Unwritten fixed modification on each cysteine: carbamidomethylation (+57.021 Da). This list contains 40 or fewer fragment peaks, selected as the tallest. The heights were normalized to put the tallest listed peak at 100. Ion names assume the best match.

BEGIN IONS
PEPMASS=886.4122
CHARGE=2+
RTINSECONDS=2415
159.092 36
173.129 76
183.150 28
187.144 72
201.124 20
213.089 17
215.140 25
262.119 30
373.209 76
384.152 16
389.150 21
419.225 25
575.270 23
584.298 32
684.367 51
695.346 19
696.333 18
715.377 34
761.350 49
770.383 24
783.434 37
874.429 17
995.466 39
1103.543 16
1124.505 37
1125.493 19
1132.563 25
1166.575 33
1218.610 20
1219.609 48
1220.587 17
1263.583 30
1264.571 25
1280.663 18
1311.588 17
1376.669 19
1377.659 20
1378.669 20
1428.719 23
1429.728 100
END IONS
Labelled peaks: 159.092 is imm. W, 173.129 is a2, 201.124 is b2, 419.225 is y4, 695.346 is y6, 995.466 is y8, 1124.505 is y9
First choice: SIFNWEWNFEGNTK
Estimated probability: 80%

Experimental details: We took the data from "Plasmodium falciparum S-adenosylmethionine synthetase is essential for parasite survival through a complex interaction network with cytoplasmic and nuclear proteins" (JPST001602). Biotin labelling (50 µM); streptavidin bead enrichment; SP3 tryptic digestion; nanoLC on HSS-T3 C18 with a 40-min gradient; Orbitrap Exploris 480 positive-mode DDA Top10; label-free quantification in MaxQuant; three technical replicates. Experimental condition: organism: Plasmodium falciparum; strain: NF54; extract: streptavidin pull-down of biotinylated proteins; method: nanoLC-MS/MS Orbitrap Exploris 480 DDA positive mode. The peptides result from digestion with trypsin. For these spectra the fragmentation method was HCD.